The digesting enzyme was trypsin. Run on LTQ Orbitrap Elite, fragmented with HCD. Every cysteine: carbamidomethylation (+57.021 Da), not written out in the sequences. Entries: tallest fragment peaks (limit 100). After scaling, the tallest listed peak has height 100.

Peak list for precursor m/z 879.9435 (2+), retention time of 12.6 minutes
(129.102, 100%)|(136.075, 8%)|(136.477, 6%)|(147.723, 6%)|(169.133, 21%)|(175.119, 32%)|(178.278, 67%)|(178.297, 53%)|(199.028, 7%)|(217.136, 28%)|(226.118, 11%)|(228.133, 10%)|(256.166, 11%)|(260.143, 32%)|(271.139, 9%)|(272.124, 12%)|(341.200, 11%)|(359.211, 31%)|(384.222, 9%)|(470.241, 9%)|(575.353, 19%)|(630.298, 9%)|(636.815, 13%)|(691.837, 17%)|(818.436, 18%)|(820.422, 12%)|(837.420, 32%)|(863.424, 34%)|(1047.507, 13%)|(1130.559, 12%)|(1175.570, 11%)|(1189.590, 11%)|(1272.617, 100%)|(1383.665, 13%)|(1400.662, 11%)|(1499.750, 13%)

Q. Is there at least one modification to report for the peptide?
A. No, none.

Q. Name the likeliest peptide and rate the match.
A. MKVQPQNDQDSILSR (confidence 99%)

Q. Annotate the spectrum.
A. 175.119 is y1 | 226.118 is internal QP | 228.133 is internal VQ | 260.143 is b2 | 341.200 is b3-H2O | 359.211 is b3 | 470.241 is b4-NH3 | 575.353 is y5 | 636.815 is y11++ | 691.837 is y12-H2O++ | 818.436 is y7 | 1047.507 is y9 | 1175.570 is y10 | 1272.617 is y11 | 1383.665 is y12-NH3 | 1400.662 is y12 | 1499.750 is y13

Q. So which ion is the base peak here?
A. At m/z 1272.617: y11, corresponding to the last 11 residues (PQNDQDSILSR), charge 1+.

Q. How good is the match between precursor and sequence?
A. The mass error is -0.3 ppm, as the calculated m/z is 879.9438.